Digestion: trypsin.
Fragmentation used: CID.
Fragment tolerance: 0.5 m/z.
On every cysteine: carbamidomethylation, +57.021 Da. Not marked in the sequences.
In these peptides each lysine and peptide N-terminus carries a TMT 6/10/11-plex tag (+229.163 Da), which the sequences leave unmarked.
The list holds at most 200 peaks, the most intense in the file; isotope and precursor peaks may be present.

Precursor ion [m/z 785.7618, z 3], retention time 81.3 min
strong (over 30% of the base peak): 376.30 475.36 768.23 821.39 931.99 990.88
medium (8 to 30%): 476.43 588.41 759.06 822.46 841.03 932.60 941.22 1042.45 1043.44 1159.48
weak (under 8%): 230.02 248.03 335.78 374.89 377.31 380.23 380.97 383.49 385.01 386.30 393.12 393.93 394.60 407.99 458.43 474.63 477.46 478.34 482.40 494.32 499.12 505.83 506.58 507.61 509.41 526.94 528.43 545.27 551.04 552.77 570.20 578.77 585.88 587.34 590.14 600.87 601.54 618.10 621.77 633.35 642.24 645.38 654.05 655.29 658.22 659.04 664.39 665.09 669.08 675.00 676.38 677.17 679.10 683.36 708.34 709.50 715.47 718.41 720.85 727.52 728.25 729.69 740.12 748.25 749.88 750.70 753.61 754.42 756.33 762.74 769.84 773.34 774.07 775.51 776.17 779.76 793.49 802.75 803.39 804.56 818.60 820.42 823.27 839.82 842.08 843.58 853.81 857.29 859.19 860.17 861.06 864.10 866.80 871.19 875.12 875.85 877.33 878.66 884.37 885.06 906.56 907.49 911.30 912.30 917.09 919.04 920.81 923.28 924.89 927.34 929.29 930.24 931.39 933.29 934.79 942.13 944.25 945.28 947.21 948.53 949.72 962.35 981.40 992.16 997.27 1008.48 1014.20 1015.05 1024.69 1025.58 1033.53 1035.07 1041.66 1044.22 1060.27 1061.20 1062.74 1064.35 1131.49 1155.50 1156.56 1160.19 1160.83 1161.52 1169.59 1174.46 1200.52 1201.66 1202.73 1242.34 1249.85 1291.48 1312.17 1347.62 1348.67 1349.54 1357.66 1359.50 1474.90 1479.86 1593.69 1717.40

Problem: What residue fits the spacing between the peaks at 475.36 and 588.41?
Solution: They sit 113.05 apart, and that matches leucine or isoleucine (L/I) (residue mass 113.08).

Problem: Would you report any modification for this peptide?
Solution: No, there is none to report.

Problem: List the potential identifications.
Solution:
1) YLDSIPPGQFMDSSLVK	firm, 99%

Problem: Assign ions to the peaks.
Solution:
376.30 → y1+
377.31 → y1+ isotope
475.36 → y2+
476.43 → y2+ isotope
588.41 → y3+
708.34 → b4+
740.12 → b11++
759.06 → y12-H2O++
768.23 → y12++
821.39 → b5+
822.46 → b5+ isotope
841.03 → b13++
931.99 → b15-H2O++
941.22 → b15++
990.88 → b16++
1008.48 → y7+
1200.52 → b9+